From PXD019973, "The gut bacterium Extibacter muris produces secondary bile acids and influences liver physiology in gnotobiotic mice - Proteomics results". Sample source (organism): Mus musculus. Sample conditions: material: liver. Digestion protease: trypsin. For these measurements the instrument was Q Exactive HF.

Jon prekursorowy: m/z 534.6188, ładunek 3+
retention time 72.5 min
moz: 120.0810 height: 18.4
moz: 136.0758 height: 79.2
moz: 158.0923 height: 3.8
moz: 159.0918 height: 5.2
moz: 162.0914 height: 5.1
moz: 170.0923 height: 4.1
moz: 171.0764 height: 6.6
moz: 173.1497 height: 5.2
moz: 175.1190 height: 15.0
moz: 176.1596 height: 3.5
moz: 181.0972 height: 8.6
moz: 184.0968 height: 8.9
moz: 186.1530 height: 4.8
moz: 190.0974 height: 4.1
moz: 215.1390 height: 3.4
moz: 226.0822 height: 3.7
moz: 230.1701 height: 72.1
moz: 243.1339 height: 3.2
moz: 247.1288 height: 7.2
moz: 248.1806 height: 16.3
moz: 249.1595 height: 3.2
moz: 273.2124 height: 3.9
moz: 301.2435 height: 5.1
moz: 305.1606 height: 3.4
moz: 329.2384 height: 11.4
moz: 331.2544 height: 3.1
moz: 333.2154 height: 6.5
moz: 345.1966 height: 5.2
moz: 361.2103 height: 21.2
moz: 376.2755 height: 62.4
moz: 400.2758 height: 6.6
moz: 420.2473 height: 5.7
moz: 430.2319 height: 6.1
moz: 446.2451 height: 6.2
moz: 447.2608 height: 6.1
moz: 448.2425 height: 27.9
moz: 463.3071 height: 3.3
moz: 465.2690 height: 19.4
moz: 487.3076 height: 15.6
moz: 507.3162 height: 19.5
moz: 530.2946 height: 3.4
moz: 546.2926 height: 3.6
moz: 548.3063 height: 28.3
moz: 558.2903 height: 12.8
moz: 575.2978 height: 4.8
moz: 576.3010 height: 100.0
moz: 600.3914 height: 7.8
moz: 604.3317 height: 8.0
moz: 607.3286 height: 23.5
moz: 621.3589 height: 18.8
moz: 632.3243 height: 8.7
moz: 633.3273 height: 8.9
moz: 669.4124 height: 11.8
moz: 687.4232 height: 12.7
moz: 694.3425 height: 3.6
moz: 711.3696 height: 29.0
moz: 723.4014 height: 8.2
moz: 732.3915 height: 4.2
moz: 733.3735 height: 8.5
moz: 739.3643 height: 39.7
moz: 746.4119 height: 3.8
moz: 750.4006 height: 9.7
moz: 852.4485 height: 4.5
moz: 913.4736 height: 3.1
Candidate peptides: {"[TMT6plex]-MSQYLENMK[TMT6plex]": 0.99}
Theoretical neutral mass: 1600.8359 Da | Intensity explained: 64% | Bonds covered: 8 of 8 | From protein: NADH-cytochrome b5 reductase 3 (Cyb5r3, Q9DCN2) | Taxon: Mus musculus | Neutral mass: 1600.835 Da | Order not shown by the fragments: none
Peaks accounted for:
imm. Y 136.0758
internal-LE-CO 215.1390
tag ion 230.1701
internal-LE 243.1339
a1 333.2154
b1 361.2103
y1 376.2755
a2 420.2473
b2-H2O 430.2319
b2 448.2425
y2 507.3162
a3 548.3063
b3-H2O 558.2903
b3 576.3010
y3-NH3 604.3317
y3 621.3589
a4 711.3696
y4-H2O 732.3915
y4-NH3 733.3735
b4 739.3643
y4 750.4006
b5 852.4485